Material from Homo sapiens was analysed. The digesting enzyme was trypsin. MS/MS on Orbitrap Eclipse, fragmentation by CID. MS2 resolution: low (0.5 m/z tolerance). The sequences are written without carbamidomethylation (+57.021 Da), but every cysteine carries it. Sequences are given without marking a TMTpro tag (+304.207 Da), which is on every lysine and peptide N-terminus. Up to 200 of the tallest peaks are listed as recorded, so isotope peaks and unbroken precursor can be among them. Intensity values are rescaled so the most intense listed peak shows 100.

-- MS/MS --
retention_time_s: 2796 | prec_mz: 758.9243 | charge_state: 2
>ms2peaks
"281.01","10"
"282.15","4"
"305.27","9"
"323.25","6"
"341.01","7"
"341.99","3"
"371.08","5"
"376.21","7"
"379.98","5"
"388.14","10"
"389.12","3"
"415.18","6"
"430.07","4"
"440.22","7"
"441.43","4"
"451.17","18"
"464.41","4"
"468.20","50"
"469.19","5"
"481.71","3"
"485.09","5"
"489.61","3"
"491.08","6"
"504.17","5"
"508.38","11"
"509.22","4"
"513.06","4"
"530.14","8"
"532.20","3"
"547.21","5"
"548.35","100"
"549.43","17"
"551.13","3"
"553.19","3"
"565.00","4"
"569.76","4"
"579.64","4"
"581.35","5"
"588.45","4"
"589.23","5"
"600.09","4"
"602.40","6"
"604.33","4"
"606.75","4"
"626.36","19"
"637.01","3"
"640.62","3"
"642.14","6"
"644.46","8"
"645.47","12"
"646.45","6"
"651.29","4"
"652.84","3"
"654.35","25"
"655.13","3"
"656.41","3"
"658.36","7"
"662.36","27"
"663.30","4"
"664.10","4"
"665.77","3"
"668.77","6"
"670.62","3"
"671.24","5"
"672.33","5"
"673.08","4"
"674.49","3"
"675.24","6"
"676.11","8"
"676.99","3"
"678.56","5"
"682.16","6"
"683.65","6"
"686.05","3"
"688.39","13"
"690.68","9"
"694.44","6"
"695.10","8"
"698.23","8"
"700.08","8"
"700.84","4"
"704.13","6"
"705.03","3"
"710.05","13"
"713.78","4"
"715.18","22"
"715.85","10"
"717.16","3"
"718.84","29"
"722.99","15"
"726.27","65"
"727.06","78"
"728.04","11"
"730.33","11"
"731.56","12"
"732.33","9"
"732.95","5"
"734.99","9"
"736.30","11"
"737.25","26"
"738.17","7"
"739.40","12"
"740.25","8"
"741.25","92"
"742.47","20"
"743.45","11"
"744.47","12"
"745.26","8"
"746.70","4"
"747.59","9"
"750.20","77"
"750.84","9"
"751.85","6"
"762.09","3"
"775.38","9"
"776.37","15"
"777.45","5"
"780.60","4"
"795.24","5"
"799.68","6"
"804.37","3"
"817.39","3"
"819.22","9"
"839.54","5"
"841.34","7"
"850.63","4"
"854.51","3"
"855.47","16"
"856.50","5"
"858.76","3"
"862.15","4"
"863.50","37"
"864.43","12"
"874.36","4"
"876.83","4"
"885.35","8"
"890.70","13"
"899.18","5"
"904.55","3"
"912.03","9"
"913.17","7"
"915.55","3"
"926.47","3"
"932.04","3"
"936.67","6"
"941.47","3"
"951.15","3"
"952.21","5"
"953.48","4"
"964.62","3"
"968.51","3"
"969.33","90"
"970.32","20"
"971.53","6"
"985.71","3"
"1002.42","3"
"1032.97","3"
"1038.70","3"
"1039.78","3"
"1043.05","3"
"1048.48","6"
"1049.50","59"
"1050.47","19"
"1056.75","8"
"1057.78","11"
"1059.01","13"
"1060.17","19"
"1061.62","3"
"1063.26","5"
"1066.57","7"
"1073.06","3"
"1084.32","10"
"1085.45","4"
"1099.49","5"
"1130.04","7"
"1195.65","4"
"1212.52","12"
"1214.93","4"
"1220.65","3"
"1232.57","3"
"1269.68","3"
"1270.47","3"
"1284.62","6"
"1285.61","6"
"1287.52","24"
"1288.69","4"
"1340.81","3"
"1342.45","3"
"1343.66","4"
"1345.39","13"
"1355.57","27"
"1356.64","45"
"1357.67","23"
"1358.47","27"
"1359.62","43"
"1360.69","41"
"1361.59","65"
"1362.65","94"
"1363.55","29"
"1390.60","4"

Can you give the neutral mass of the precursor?
1515.834 Da, i.e. (m/z − 1.00728) × 2.

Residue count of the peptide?
A total of 7 residues.

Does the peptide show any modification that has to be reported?
Modifications to report: none.

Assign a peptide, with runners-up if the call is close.
YWSNNPK (prob. 99%)

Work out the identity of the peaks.
- y1, 451.17
- y2, 548.35
- y3, 662.36
- y4, 776.37
- y5, 863.50
- y6, 1049.50
- b1, 468.20
- b2, 654.35
- b3, 741.25
- b4, 855.47
- b5, 969.33
- b6, 1066.57
- b6-18, 1048.48
- a1, 440.22
- a2, 626.36
- parent-18^2, 750.20
- b1 13C, 469.19
- y2 13C, 549.43
- y3 13C, 663.30
- y4 13C, 777.45
- b4 13C, 856.50
- y5 13C, 864.43
- b5 13C, 970.32
- y6 13C, 1050.47

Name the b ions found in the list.
b1, b2, b3, b4, b5 and b6.